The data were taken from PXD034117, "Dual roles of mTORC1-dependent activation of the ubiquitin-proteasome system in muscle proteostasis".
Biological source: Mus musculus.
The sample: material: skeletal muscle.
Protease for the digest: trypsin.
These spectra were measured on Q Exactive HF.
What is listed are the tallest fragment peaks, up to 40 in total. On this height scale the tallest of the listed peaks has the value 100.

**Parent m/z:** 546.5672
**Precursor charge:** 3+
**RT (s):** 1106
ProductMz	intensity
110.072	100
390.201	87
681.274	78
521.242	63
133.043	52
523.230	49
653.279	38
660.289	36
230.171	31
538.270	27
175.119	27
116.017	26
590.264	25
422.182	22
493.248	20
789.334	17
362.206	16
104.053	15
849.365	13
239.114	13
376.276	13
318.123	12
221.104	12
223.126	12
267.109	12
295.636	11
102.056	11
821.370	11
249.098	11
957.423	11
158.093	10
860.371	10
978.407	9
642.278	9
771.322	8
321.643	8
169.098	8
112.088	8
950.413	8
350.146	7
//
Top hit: [TMT6plex]-C[Carbamidomethyl]MC[Carbamidomethyl]PAEHTSC[Carbamidomethyl]R
Assignment confidence: 0.99
Mods: a TMT 6/10/11-plex tag on the N-terminus, carbamidomethylation on C1, carbamidomethylation on C3 and carbamidomethylation on C10; Elemental formula: C60[13C]4H105N20[15N]O21S4; Error: +1.0 ppm; Share of listed intensity explained: 87%; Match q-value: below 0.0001; Observed mass: 1636.680 Da; Residues the ladder does not order: S9-C10
Peak annotations:
ion	m/z
E immonium	102.056
M immonium	104.053
H immonium	110.072
R-NH3 immonium	112.088
C(cam) immonium	133.043
y1-NH3	158.093
internal PA	169.098
y1	175.119
internal HT-H2O	221.104
cleaved tag	230.171
internal HT	239.114
internal EH-H2O	249.098
internal EH	267.109
y2-NH3	318.123
y5-H2O 2+	321.643
a1	362.206
b1	390.201
y3	422.182
a2	493.248
b2	521.242
y4	523.230
y5-H2O	642.278
a3	653.279
y5	660.289
b3	681.274
y6-H2O	771.322
y6	789.334
a5	821.370
b5	849.365
y7	860.371
a6	950.413
y8	957.423
b6	978.407